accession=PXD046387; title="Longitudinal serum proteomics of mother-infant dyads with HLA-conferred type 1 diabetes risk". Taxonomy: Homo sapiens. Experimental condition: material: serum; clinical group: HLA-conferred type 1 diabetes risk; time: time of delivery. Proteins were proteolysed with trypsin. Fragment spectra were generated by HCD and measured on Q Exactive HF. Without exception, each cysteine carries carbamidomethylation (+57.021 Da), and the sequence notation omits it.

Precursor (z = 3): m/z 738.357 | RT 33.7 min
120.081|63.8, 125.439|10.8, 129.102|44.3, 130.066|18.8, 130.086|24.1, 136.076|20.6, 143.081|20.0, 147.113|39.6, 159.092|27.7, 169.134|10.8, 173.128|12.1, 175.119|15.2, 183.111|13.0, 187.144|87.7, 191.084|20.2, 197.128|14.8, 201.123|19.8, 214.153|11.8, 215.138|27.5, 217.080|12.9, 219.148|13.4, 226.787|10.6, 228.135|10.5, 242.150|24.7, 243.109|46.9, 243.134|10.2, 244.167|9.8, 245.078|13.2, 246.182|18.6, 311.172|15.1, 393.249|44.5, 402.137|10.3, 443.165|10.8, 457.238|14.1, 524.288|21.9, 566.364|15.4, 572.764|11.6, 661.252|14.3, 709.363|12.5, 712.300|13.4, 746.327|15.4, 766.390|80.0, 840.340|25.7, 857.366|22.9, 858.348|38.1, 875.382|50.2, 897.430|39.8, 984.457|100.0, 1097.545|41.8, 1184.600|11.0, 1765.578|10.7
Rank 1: TLNQSSDELQLSMGNAMFVK
How sure: confident, 99%
PTMs: none
Molecular formula: C93H153N25O33S2
Monoisotopic mass: 2212.0504 Da
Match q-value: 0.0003
Precursor neutral mass: 2212.049 Da
Identified fragments:
120.081|63.8 (immonium F), 125.439|10.8 (none), 129.102|44.3 (y1-H2O), 130.066|18.8 (none), 130.086|24.1 (y1-NH3), 136.076|20.6 (none), 143.081|20.0 (none), 147.113|39.6 (y1), 159.092|27.7 (none), 169.134|10.8 (none), 173.128|12.1 (int LS-CO), 175.119|15.2 (none), 183.111|13.0 (int LS-H2O), 187.144|87.7 (a2), 191.084|20.2 (none), 197.128|14.8 (y3++), 201.123|19.8 (int LS), 214.153|11.8 (int LQ-CO), 215.138|27.5 (b2), 217.080|12.9 (int DE-CO), 219.148|13.4 (none), 226.787|10.6 (none), 228.135|10.5 (int LN), 242.150|24.7 (int LQ), 243.109|46.9 (int NQ), 243.134|10.2 (int EL), 244.167|9.8 (none), 245.078|13.2 (int DE), 246.182|18.6 (y2), 311.172|15.1 (b3-H2O), 393.249|44.5 (y3), 402.137|10.3 (none), 443.165|10.8 (none), 457.238|14.1 (b4), 524.288|21.9 (y4), 566.364|15.4 (none), 572.764|11.6 (none), 661.252|14.3 (none), 709.363|12.5 (y6), 712.300|13.4 (none), 746.327|15.4 (b7), 766.390|80.0 (y7), 840.340|25.7 (none), 857.366|22.9 (b8-H2O), 858.348|38.1 (b8-NH3), 875.382|50.2 (b8), 897.430|39.8 (y8), 984.457|100.0 (y9), 1097.545|41.8 (y10), 1184.600|11.0 (none), 1765.578|10.7 (none)